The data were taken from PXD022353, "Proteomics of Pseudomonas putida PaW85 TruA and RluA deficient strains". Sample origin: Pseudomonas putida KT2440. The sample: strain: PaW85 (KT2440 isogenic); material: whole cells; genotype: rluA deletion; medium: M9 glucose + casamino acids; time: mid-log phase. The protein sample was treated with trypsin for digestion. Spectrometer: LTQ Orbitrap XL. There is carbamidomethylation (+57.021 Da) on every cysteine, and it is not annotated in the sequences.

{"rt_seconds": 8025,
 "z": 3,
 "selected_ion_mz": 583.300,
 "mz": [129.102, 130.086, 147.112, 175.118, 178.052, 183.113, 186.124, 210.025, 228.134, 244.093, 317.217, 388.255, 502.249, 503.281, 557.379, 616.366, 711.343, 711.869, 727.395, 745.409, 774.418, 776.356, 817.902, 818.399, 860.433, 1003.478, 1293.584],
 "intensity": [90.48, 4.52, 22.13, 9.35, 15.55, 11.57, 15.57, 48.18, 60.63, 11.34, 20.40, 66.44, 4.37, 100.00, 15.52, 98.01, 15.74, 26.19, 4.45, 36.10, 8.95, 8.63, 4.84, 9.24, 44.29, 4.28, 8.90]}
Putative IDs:
1. INVKGDFNDEIDAGLK, low
2. INVKGDFNDEIDAGIK, low
The I/L forms fit the peaks equally well.
Peaks accounted for, assuming the first: 129.102 [y(1)-18], 130.086 [y(1)-17], 147.112 [y(1)], 186.124 [int KG], 228.134 [b(2)], 244.093 [int DAG], 317.217 [y(3)], 388.255 [y(4)], 502.249 [b(9)^2], 503.281 [y(5)], 616.366 [y(6)], 711.343 [y(13)^2], 727.395 [y(7)-18], 745.409 [y(7)], 774.418 [b(7)], 817.902 [y(15)^2], 818.399 [y(15)^2+i], 860.433 [y(8)], 1003.478 [b(9)], 1293.584 [y(12)]